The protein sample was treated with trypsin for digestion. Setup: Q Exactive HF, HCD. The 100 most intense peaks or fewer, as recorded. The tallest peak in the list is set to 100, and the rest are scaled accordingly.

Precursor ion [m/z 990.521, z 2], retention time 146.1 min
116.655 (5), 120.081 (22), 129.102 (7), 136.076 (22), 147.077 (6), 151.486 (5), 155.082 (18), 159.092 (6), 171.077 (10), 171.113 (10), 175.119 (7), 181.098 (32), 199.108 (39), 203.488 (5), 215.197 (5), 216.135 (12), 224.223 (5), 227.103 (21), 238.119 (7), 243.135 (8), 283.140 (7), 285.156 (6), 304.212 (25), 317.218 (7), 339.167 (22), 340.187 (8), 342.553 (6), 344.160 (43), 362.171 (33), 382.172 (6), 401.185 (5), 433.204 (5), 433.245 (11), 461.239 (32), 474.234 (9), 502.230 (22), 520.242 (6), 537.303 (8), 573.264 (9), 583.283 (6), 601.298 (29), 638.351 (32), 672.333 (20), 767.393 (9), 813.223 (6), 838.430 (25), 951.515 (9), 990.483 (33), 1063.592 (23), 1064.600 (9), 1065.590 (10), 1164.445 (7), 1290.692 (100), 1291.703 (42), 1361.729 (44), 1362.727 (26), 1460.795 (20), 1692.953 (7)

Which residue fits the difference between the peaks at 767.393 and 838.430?
Subtraction gives 71.037, which matches the residue mass of alanine (A) (71.037).

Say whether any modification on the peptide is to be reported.
No modification to report.

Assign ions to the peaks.
317.218 [y3 +GLK], 537.303 [y5 +GY], 638.351 [y6 +T], 767.393 [y7 +E], 838.430 [y8 +A], 951.515 [y9 +I], 1290.692 [y12 +PEI], 1361.729 [y13 +A], 1460.795 [y14 +V], 520.242 [b5], 129.102 [y1-18], 238.119 [b3-18], 339.167 [b4-18], 502.230 [b5-18], 601.298 [b6-18], 672.333 [b7-18], 171.113 [internal VA], 181.098 [internal TP-18], 199.108 [internal TP], 227.103 [internal PE], 243.135 [internal EI], 340.187 [internal PEI], 344.160 [internal PTY-18], 362.171 [internal PTY], 461.239 [internal PTYV], 136.076 [imm(Y)], 1291.703 [y12 isotope], 1362.727 [y13 isotope]

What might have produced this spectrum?
GTPTYVAPEIIAETGYGLK
P(correct): 0.98
Other possibilities: none found

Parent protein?
Serine/threonine-protein kinase DCLK1 (DCLK1, O15075), residues 549 to 567 (shared; other genes: 1).

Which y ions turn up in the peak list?
y3, y5, y6, y7, y8, y9, y12, y13 and y14.

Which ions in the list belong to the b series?
b5.

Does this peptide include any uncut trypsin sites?
No, none.